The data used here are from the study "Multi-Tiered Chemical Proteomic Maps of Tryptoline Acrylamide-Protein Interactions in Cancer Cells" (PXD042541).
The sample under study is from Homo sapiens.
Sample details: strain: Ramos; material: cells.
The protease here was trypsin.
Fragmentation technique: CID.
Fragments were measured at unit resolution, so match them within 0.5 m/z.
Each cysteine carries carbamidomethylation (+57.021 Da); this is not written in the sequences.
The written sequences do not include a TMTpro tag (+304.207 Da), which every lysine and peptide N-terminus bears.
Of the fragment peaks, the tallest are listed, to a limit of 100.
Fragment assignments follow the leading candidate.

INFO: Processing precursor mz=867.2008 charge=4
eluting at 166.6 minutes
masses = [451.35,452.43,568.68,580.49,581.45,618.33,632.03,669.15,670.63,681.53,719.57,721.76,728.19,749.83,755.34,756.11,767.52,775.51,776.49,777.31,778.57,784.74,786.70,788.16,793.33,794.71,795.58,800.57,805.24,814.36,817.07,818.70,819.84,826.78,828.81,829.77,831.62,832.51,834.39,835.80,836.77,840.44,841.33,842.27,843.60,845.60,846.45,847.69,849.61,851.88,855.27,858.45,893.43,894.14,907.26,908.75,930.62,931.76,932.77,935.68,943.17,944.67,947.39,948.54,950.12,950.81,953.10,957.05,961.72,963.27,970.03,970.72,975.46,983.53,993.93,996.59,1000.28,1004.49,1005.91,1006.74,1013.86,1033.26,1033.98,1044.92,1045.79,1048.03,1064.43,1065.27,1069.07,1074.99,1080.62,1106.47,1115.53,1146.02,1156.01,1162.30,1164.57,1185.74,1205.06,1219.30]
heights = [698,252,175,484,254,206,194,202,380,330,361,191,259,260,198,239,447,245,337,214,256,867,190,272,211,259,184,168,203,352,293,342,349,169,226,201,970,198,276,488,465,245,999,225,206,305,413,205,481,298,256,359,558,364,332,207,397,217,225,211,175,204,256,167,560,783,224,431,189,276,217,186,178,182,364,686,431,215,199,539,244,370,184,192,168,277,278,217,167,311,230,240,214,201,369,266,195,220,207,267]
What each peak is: b5+ 831.62, y1+ 451.35, y15++ 950.12, y14++ 893.43, y16++ 1006.74, y2+ 580.49, b19++ 1156.01, y3+ 681.53, y17++ 1064.43, y4+ 794.71, y1+ 13C 452.43, b6+ 932.77, b5+ 13C 832.51
Assignment: TVLNVTDEYDLLDDGGDAVFSQLTEK (prob. 0.99)
Chemical formula: C140[13C]14H243N31[15N]4O54; Calculated mass: 3464.7696 Da; Precursor mass error: +1.3 ppm; Explained intensity: 19%; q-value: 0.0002; Precursor neutral mass: 3464.774 Da; Stretches of unproven order: T1-V5, D7-Y9, D13-V19, F20-Q22